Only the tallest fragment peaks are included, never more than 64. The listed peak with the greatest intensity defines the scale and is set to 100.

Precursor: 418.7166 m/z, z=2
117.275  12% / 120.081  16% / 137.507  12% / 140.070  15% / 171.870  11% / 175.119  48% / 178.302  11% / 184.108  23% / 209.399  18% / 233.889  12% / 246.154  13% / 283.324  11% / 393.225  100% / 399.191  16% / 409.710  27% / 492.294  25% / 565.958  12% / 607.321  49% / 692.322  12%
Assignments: 120.081 is imm F; 175.119 is y1; 246.154 is y2; 393.225 is y3; 409.710 is prec-H2O^2; 492.294 is y4; 607.321 is y5
Interpretation: QTDVFAR, probability 0.99
Mods: none
Molecular formula: C36H57N11O12
Calculated monoisotopic mass: 835.4188 Da
Intensity explained: 63%
Protein: Intermembrane lipid transfer protein VPS13C (VPS13C, Q709C8)
Location: 1637-1643
Precursor neutral mass: 835.419 Da
Residues the ladder does not order: Q1-T2

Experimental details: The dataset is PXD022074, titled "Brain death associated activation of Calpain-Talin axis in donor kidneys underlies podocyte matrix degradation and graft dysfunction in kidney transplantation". Sample origin: Homo sapiens. Recorded for this sample: run type: fraction series; material: kidney cortex biopsy, pooled; fraction: gel slice 02. Protease for the digest: trypsin. Run on Q Exactive HF.